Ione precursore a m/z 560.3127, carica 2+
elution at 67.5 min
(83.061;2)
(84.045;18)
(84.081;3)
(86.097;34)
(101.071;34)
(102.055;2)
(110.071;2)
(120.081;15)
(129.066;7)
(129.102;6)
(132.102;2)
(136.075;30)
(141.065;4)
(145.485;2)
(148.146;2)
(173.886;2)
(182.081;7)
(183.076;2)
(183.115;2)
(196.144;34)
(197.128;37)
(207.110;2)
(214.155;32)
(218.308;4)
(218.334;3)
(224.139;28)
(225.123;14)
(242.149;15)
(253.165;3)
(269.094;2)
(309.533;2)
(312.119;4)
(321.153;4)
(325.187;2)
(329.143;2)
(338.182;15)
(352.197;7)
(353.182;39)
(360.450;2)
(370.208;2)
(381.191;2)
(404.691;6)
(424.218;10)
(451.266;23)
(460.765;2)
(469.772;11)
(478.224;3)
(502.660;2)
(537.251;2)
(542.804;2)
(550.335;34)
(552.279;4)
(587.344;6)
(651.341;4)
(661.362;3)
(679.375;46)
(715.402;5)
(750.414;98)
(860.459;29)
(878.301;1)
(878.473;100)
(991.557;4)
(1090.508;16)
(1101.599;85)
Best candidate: QLQAEVLRY [confident, 99%]
Modifications: none
Backbone bonds with an ion: 8 of 8
Protein: Janus kinase and microtubule-interacting protein 2 (JAKMIP2, Q96AA8)
Assignments: 182.081 [y1]; 338.182 [y2]; 451.266 [y3]; 550.335 [y4]; 679.375 [y5]; 750.414 [y6]; 878.473 [y7]; 991.557 [y8]; 242.149 [b2]; 370.208 [b3]; 469.772 [b8++]; 321.153 [y2-NH3]; 661.362 [y5-H2O]; 860.459 [y7-H2O]; 224.139 [b2-H2O]; 225.123 [b2-NH3]; 352.197 [b3-H2O]; 353.182 [b3-NH3]; 424.218 [b4-NH3]; 552.279 [b5-H2O]; 651.341 [b6-H2O]; 460.765 [b8-H2O++]; 101.071 [a1]; 214.155 [a2]; 329.143 [int QAE]; 84.045 [imm E-H2O]; 86.097 [imm L/I]; 102.055 [imm E]; 136.075 [imm Y]

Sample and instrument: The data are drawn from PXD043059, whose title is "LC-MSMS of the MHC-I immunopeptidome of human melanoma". The sample was obtained from Homo sapiens. Experimental condition: extract: MHC class I immunoprecipitated peptides. A protease was not used on the sample before the peptides were measured. The spectra were recorded on orbitrap.